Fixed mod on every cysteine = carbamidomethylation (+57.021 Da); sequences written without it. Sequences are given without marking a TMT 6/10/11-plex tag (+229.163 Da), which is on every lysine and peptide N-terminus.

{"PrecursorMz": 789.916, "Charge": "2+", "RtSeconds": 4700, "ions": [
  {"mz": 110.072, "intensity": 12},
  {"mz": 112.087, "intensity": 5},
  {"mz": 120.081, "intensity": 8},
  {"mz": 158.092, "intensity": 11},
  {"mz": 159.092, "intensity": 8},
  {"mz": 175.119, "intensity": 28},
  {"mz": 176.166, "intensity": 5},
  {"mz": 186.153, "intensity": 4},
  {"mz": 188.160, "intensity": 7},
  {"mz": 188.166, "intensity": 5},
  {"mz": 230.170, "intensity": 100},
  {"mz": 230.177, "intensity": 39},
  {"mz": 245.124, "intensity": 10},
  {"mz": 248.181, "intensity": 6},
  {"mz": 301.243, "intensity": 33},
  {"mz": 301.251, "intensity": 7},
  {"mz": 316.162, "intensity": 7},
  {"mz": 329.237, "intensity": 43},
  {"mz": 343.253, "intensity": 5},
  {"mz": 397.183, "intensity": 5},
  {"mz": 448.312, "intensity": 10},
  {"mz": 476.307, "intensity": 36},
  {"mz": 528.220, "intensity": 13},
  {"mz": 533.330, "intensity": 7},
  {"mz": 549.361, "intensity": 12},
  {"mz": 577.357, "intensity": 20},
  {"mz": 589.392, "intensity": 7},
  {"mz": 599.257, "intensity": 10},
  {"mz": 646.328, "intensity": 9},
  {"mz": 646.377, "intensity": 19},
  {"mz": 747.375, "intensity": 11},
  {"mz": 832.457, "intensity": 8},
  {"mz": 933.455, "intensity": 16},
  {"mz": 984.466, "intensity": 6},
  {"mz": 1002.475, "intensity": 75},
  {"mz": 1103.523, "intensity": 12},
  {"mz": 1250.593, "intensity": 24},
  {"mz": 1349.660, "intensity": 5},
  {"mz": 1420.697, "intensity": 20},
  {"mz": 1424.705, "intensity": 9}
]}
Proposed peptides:
1. VFTS[-18.0106]WTGGGAAASR, 90%
Mods: dehydration on S4
Chemical formula: C68[13C]4H108N19[15N]O20
Theoretical neutral mass: 1577.8153 Da
Share of listed intensity explained: 76%
Backbone bonds with an ion: 7 of 13
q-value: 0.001
Protein: Protease 1 (P15636)
Taxon: Achromobacter lyticus
Observed mass: 1577.817 Da
Explained peaks: imm. R-NH3 = 112.087, imm. F = 120.081, y1-NH3 = 158.092, imm. W = 159.092, y1 = 175.119, tag ion = 230.170, y2-NH3 = 245.124, a1 = 301.243, y3-NH3 = 316.162, b1 = 329.237, a2 = 448.312, b2 = 476.307, a3 = 549.361, b3 = 577.357, y8 = 646.328, b4 = 646.377, y9 = 747.375, b5 = 832.457, y10 = 933.455, y11-H2O = 984.466, y11 = 1002.475, y12 = 1103.523, y13 = 1250.593

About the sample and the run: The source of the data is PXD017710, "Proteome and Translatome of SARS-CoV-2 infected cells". Sample species: Homo sapiens. Sample details: run type: fraction series; material: cells; fraction: 8. enzyme=trypsin. The fragmentation method was HCD, and the measurements were made on Q Exactive HF.